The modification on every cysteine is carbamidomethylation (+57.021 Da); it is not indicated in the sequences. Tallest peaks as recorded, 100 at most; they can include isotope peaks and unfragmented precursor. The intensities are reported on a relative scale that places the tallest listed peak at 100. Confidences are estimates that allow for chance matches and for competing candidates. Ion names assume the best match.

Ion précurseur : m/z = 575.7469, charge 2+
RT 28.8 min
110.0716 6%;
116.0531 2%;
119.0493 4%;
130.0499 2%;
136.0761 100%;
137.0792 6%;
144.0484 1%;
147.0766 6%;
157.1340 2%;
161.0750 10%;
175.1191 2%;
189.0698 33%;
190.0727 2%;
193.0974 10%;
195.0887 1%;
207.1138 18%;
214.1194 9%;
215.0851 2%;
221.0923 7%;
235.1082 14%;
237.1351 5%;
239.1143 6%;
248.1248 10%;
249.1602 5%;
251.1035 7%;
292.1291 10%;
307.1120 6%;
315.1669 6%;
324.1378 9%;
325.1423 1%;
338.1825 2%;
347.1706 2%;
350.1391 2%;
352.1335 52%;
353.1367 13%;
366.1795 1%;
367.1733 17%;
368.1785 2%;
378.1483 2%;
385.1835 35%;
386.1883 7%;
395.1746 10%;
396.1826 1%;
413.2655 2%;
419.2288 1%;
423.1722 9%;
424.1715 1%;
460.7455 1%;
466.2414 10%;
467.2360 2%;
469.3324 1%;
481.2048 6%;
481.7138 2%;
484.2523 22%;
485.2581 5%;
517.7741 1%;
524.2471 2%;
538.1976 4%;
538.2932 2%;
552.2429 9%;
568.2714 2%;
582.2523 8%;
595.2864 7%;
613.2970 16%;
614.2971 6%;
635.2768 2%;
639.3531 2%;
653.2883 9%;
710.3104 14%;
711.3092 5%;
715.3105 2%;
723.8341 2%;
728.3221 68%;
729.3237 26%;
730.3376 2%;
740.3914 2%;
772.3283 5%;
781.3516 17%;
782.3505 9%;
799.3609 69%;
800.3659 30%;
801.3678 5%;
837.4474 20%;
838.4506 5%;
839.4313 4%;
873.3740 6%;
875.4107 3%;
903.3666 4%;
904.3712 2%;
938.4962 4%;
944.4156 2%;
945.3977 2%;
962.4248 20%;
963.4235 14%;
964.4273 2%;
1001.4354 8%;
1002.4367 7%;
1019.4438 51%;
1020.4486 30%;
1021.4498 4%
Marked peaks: imm(Y) = 136.0761; y7 = 799.3609; y6 = 728.3221; b3 = 352.1335; y9 = 1019.4438; y3 = 385.1835; b2 = 189.0698; y9 M+1 = 1020.4486; y7 M+1 = 800.3659; y6 M+1 = 729.3237; y4 = 484.2523; y8 = 962.4248; internal-YA-CO = 207.1138; y3-H2O = 367.1733; y7-H2O = 781.3516; y5 = 613.2970; y6-H2O = 710.3104; y8 M+1 = 963.4235; internal-YA = 235.1082; b3 M+1 = 353.1367; a4 = 395.1746; y2 = 248.1248; y4-H2O = 466.2414; internal-GYA = 292.1291; internal-GY-CO = 193.0974; a2 = 161.0750; a3 = 324.1378; b4 = 423.1722; y7-H2O M+1 = 782.3505; y9-H2O = 1001.4354; y9-H2O M+1 = 1002.4367; internal-GY = 221.0923; y3 M+1 = 386.1883; y5-H2O = 595.2864; internal-DEVH = 481.2048; imm(H) = 110.0716; y5 M+1 = 614.2971; internal-HT = 239.1143; y1 = 147.0766; imm(Y) M+1 = 137.0792; internal-VH = 237.1351; y6-H2O M+1 = 711.3092; y7 M+2 = 801.3678; y4 M+1 = 485.2581; y9 M+2 = 1021.4498; b5 = 538.1976; b8 = 903.3666; y8++ = 481.7138; y8-H2O = 944.4156; y8-NH3 = 945.3977; internal-VHT = 338.1825; y1-NH3 = 130.0499; y3-H2O M+1 = 368.1785; y8 M+2 = 964.4273; b8 M+1 = 904.3712; b2 M+1 = 190.0727; internal-EVH = 366.1795; b4 M+1 = 424.1715; a3 M+1 = 325.1423
Putative peptide: MGYADEVHTQ
Chance of being right: 99%
Calculated mass: 1149.4761 Da | Protein match: Serpin B8 (SERPINB8, P50452) | Location: 205-214 | Residues whose order the peaks leave open: none

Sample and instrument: Sample from Homo sapiens. Method used for fragmentation: HCD.